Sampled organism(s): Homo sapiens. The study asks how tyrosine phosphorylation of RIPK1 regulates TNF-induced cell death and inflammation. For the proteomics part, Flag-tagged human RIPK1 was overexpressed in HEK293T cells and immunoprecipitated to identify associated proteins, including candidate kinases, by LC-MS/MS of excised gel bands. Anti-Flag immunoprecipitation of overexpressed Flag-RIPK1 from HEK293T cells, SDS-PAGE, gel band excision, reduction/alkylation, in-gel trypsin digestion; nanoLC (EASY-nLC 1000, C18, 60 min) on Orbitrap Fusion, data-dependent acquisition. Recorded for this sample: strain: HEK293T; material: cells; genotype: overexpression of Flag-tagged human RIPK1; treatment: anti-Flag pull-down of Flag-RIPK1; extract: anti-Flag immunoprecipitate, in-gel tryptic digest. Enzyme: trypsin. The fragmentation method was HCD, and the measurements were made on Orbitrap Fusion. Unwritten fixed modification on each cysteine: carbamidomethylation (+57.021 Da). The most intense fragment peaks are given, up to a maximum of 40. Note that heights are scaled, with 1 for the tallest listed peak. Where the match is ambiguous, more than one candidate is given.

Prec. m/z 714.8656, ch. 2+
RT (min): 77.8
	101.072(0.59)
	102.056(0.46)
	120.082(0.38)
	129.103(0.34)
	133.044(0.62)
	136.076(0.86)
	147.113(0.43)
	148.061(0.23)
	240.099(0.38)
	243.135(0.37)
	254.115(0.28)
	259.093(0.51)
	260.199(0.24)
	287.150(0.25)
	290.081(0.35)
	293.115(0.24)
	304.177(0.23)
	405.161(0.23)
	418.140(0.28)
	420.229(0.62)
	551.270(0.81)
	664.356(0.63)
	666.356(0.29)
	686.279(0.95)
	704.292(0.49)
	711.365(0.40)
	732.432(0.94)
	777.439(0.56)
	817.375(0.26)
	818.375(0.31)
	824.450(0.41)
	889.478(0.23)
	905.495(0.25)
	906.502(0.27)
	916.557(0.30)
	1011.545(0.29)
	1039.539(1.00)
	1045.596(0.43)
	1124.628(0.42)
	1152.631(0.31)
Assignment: FRPFYLSQLEE
How sure: 0.99
Modified residues: none
Calculated monoisotopic mass: 1427.7085 Da
Precursor error: +5.7 ppm
Bonds covered: 6 of 10
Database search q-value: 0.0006
Protein match: Receptor-interacting serine/threonine-protein kinase 1 (RIPK1, Q13546)
Position in protein: 285-295
Measured neutral mass: 1427.717 Da
Cleavage: one end was not made by the enzyme
Residues the ladder does not order: F1-R2, P3-Y5, S7-Q8
Annotation:
- Imm-Q, 101.072
- Imm-E, 102.056
- Imm-F, 120.082
- Imm-Y, 136.076
- y1, 148.061
- y2-H2O, 259.093
- b2-NH3, 287.150
- b2, 304.177
- b5, 711.365
- b6, 824.450
- a8, 1011.545
- b8, 1039.539
- a9, 1124.628
- b9, 1152.631